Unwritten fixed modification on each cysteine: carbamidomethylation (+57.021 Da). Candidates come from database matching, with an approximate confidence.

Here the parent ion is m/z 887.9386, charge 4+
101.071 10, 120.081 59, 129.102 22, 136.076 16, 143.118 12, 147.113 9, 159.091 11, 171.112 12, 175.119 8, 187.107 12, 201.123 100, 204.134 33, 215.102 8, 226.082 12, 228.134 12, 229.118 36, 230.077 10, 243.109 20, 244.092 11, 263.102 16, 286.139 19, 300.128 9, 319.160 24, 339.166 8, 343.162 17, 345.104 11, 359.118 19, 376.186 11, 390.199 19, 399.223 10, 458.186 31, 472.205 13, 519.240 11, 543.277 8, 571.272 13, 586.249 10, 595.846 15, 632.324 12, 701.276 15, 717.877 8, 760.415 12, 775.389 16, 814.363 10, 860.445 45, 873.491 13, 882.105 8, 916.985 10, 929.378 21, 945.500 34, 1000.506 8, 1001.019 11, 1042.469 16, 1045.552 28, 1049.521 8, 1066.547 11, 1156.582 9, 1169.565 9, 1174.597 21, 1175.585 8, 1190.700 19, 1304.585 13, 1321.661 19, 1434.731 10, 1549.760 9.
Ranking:
* DIDGGIDQDIFDINQGLGLDLFEGDIKLEAN[Deamidated]GK, high, 98%
Molecular formula: C155H242N38O57 | Matched intensity: 83% | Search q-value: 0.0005 | Protein: Meprin A subunit beta (Mep1b, Q61847) | Protein positions: 30-62 | Protein's organism: Mus musculus | Order not fixed by the main ion series: D1-I2, D3-G5, D7-Q8, F11-I13, N14-Q15, G18-L19, G24-D25
Labelled peaks: immonium Q = 101.071 | immonium F = 120.081 | y1-H2O = 129.102 | int(GI-CO) = 143.118 | y1 = 147.113 | int(GI) = 171.112 | y2-NH3 = 187.107 | a2 = 201.123 | y2 = 204.134 | int(IN) = 228.134 | b2 = 229.118 | int(DGG) = 230.077 | int(NQ) = 243.109 | int(DQ) = 244.092 | int(FD) = 263.102 | int(IDG) = 286.139 | int(NQG) = 300.128 | y3 = 319.160 | int(DIN) = 343.162 | int(DQD) = 359.118 | int(DIF) = 376.186 | y4 = 390.199 | int(LGLD) = 399.223 | b5 = 458.186 | int(IDQD) = 472.205 | y5 = 519.240 | a6 = 543.277 | b6 = 571.272 | y6 = 632.324 | y13++ = 717.877 | y7 = 760.415 | y14++ = 775.389 | b8 = 814.363 | y16++ = 860.445 | y8 = 873.491 | y17++ = 916.985 | b9 = 929.378 | y18++ = 945.500 | y19-H2O++ = 1000.506 | y19-NH3++ = 1001.019 | b10 = 1042.469 | y10 = 1045.552 | y20++ = 1066.547 | y11-H2O = 1156.582 | y11 = 1174.597 | y12 = 1321.661 | y13 = 1434.731 | y14 = 1549.760

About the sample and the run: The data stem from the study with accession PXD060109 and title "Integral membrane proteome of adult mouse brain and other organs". Source organism: Mus musculus. Sample conditions: genotype: wild type; material: kidney; extract: integral membrane fraction (carbonate-extracted); time: adult. The proteins underwent trypsin digestion.